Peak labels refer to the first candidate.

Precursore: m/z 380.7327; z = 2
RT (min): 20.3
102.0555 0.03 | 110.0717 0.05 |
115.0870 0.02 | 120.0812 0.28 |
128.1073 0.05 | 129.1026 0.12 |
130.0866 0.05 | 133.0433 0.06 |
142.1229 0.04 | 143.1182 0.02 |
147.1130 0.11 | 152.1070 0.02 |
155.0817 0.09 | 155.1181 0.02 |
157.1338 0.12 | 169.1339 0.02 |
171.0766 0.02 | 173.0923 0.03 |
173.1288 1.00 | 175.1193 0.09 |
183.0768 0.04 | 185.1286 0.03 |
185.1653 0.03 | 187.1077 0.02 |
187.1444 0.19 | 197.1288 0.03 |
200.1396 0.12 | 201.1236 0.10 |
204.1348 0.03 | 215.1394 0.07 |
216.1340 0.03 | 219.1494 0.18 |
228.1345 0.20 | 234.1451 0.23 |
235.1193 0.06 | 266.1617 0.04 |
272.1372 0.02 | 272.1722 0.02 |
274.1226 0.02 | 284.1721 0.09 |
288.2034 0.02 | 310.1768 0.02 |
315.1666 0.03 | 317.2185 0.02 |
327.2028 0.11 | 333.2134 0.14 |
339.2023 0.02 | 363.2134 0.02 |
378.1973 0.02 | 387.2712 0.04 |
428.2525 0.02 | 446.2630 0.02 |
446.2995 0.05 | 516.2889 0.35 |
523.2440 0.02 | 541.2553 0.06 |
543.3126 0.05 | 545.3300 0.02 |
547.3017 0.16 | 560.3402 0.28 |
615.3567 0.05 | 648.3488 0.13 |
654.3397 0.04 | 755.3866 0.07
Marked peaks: {"147.11": "y(1)+ +K", "234.15": "y(2)+ +S", "333.21": "y(3)+ +V", "446.30": "y(4)+ +L", "560.34": "y(5)+ +N", "201.12": "b(2)+ +SI", "315.17": "b(3)+ +N", "428.25": "b(4)+ +L", "129.10": "y(1)-H2O+", "130.09": "y(1)-NH3+", "216.13": "y(2)-H2O+", "215.14": "y(4)-NH3++", "543.31": "y(5)-NH3+", "173.13": "a(2)+", "327.20": "NLV internal"}
Candidate sequences:
1. SINLVSK	98%
Modifications: none
Monoisotopic mass: 759.4491 Da
Matched intensity: 43%
Order not shown by the fragments: S1-I2

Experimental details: Organism(s): Actinia fragacea. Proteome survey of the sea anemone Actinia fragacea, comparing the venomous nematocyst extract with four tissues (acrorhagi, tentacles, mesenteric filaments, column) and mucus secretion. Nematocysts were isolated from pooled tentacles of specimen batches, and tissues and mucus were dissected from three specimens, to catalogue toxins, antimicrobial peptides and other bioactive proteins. Experimental condition: extract: SDT buffer protein extract, trypsin digest. Proteins were proteolysed with trypsin. Run on Q Exactive HF, fragmented with HCD.